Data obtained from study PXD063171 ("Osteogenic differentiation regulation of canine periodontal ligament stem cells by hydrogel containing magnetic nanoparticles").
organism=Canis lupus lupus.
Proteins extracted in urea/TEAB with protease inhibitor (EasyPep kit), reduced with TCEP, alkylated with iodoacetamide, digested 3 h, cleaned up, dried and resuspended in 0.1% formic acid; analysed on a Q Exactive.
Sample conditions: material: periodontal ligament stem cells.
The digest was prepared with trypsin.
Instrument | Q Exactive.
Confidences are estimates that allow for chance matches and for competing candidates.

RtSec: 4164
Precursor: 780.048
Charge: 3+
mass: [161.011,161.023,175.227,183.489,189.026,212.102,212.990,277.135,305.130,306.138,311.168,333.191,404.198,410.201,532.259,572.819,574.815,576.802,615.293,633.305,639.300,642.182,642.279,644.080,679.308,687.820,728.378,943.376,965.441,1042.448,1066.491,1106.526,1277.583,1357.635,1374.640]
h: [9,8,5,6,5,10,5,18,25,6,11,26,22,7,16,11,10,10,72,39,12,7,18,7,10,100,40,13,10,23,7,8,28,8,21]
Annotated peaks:
333.191: y2
965.441: y8
1066.491: y9
1277.583: y11
639.300: y11^2
1374.640: y12
687.820: y12^2
305.130: b2
404.198: b3
532.259: b4
633.305: b5
1357.635: y12-NH3
679.308: y12-NH3^2
615.293: b5-H2O
728.378: b6-H2O
277.135: a2
212.102: internal PN
410.201: internal PPNT
Best candidate: [Delta:H(2)C(2)]-FMVQTIFAPPNTSDMEAVWK (confidence 40%)